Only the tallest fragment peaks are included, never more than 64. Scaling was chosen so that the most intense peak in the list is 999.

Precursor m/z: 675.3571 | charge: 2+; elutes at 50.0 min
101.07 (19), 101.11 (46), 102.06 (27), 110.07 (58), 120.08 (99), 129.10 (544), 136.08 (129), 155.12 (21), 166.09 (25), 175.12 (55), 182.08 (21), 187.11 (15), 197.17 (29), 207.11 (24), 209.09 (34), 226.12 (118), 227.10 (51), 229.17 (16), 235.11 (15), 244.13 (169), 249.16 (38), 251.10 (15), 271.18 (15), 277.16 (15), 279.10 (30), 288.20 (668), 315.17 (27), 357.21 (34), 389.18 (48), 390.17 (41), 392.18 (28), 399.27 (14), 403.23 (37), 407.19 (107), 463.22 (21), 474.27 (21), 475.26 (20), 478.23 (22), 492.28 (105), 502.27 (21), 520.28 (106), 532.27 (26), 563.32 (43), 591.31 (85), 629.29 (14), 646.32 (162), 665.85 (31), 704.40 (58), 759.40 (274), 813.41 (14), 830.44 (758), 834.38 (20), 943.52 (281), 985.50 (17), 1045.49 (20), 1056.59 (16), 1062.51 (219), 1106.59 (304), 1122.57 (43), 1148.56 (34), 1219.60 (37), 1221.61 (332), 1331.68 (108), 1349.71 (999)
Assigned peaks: y1 +R (175.12), y2 +L (288.20), y3 +D (403.23), y4 +E (532.27), y5 +N (646.32), y6 +L (759.40), y7 +A (830.44), y8 +I (943.52), y9 +Y (1106.59), y10 +D (1221.61), b2 +KD (244.13), b3 +Y (407.19), b4 +I (520.28), b5 +A (591.31), b6 +L (704.40), b9 +NED (1062.51), y2-NH3 (271.18), y5-NH3 (629.29), y7-NH3 (813.41), b2-H2O (226.12), b2-NH3 (227.10), b3-H2O (389.18), b3-NH3 (390.17), b4-H2O (502.27), b9-NH3 (1045.49), a1 (101.11), a4 (492.28), a5 (563.32), p (1349.71), internal YI-CO (249.16), internal DY-CO (251.10), internal YI (277.16), internal DY (279.10), internal DYI (392.18), internal DYIA (463.22), immonium E (102.06), immonium Y (136.08)
Plausible peptides:
1. KDYIALNEDLR - tentative
2. KDYLALNEDLR - tentative
Measured neutral mass: 1348.700 Da

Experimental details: Species listed for the study: Homo sapiens and Human immunodeficiency virus 1. HLA class I-peptide complexes immunoprecipitated with W6/32 from infected cells, acid-eluted, RP-HPLC pre-fractionated into odd/even pools; nanoLC C18 60 min gradient, Q Exactive HF-X DDA, HCD. Experimental condition: strain: CD4.221-C*12:02; material: B lymphoblastoid cells; treatment: HIV-1 NL4-3 PolV472A infection; genotype: virus Pol V472A mutant; time: 3 days post infection; extract: HLA class I peptides (W6/32 immunoprecipitation); fraction: even fraction pool. Enzyme: none (no digestion step).